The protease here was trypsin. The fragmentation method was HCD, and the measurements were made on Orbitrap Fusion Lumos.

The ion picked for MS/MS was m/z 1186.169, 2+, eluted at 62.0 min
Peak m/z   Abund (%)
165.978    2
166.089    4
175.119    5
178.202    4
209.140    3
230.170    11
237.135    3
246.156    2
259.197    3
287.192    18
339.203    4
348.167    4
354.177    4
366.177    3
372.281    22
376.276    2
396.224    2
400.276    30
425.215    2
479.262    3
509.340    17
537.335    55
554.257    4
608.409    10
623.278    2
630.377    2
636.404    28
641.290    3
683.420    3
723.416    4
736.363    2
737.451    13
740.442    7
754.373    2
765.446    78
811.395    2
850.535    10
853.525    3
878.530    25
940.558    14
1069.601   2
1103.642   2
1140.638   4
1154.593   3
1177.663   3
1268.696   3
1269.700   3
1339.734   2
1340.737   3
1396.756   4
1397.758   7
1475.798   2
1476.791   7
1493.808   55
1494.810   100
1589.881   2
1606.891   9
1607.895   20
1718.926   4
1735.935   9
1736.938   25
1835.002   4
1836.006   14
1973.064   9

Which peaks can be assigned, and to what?
175.119 [y1], 209.140 [internal-HV-28], 230.170 [whole tag], 237.135 [internal-HV], 246.156 [y2], 259.197 [a1], 287.192 [b1], 339.203 [internal-PLQ], 348.167 [internal-HVE-18], 354.177 [internal-PGAQ], 366.177 [internal-HVE], 372.281 [a2], 396.224 [internal-GPLQ], 400.276 [b2], 425.215 [internal-PGAQA], 479.262 [internal-IHVE], 509.340 [a3], 537.335 [b3], 554.257 [internal-PGAQAE], 608.409 [a4], 636.404 [b4], 683.420 [y6], 723.416 [y7-17], 737.451 [a5], 740.442 [y7], 765.446 [b5], 850.535 [a6], 853.525 [y8], 878.530 [b6], 940.558 [y9], 1069.601 [y10], 1103.642 [b9], 1140.638 [y11], 1177.663 [parent-17^2], 1268.696 [y12], 1269.700 [y12 13C], 1339.734 [y13], 1340.737 [y13 13C], 1396.756 [y14], 1397.758 [y14 13C], 1475.798 [y15-18], 1476.791 [y15-17], 1493.808 [y15], 1606.891 [y16], 1735.935 [y17], 1835.002 [y18]

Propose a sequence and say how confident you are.
1. [TMT6plex]-GIHVEIPGAQAESLGPLQVAR | confident

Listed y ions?
y1, y2, y6, y7, y8, y9, y10, y11, y12, y13, y14, y15, y16, y17 and y18.

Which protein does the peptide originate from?
Electron transfer flavoprotein subunit beta (Etfb, Q9DCW4), residues 86 to 106; number of other genes with the same peptide: 1.

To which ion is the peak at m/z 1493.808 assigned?
It is y15 at m/z 1493.808: the last 15 residues (PGAQAESLGPLQVAR), charge 1+.

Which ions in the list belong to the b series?
b1, b2, b3, b4, b5, b6 and b9.